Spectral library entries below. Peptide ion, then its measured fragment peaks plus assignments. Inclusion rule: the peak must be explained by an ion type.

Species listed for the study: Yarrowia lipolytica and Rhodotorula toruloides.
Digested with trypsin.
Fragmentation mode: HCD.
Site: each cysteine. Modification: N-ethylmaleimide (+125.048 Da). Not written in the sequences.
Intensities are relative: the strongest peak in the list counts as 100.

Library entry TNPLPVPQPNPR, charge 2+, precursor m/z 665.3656
1) 169.133 2 (int. PV-CO)
2) 183.149 9 (int. PL-CO)
3) 197.128 2 (int. PV)
4) 211.144 6 (int. PL)
5) 216.098 16 (b2)
6) 285.156 2 (a3)
7) 313.150 11 (b3)
8) 325.187 1 (int. NPL)
9) 354.693 9 (y6++)
10) 398.240 9 (a4)
11) 407.265 3 (int. PLPV)
12) 408.225 1 (b4-H2O)
13) 409.208 5 (b4-NH3)
14) 426.235 8 (b4)
15) 452.754 10 (y8++)
16) 483.268 3 (y4)
17) 509.295 2 (y9++)
18) 557.822 11 (y10++)
19) 656.850 1 (prec-NH3++)
20) 708.378 22 (y6)
21) 807.442 2 (y7)
22) 904.498 100 (y8)
23) 1017.579 3 (y9)
24) 1114.633 10 (y10)
Estimated probability: 0.99

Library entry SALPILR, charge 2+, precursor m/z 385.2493
1) 131.081 18 (a2)
2) 159.076 17 (b2)
3) 175.119 9 (y1)
4) 183.149 6 (int. LP-CO)
5) 211.144 5 (int. LP)
6) 249.673 33 (y4++)
7) 254.151 1 (b3-H2O)
8) 271.176 3 (y2-NH3)
9) 272.160 4 (b3)
10) 288.203 5 (y2)
11) 306.215 4 (y5++)
12) 324.227 1 (int. LPI)
13) 401.286 8 (y3)
14) 481.311 5 (y4-NH3)
15) 498.338 100 (y4)
16) 611.421 14 (y5)
17) 682.458 2 (y6)
Estimated probability: 0.90
Close rivals: SALPLLR, probability 0.05

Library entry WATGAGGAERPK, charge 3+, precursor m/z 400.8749
1) 129.065 8 (int. GA)
2) 131.081 7 (int. TG-CO)
3) 145.097 10 (int. AT-CO)
4) 159.076 26 (int. TG)
5) 159.091 87 (imm. W)
6) 173.092 9 (int. AT)
7) 230.128 18 (a2)
8) 244.165 12 (y2)
9) 258.123 10 (b2)
10) 300.677 11 (y5++)
11) 329.187 22 (y6++)
12) 357.698 47 (y7++)
13) 393.217 21 (y8++)
14) 395.199 31 (prec-NH3+++)
15) 421.727 32 (y9++)
16) 463.246 7 (y10-H2O++)
17) 472.251 41 (y10++)
18) 498.764 13 (y11-H2O++)
19) 507.770 26 (y11++)
20) 511.298 7 (y4-H2O)
21) 529.308 50 (y4)
22) 600.345 28 (y5)
23) 657.365 45 (y6)
24) 714.386 100 (y7)
25) 785.424 22 (y8)
26) 842.445 43 (y9)
Estimated probability: 0.99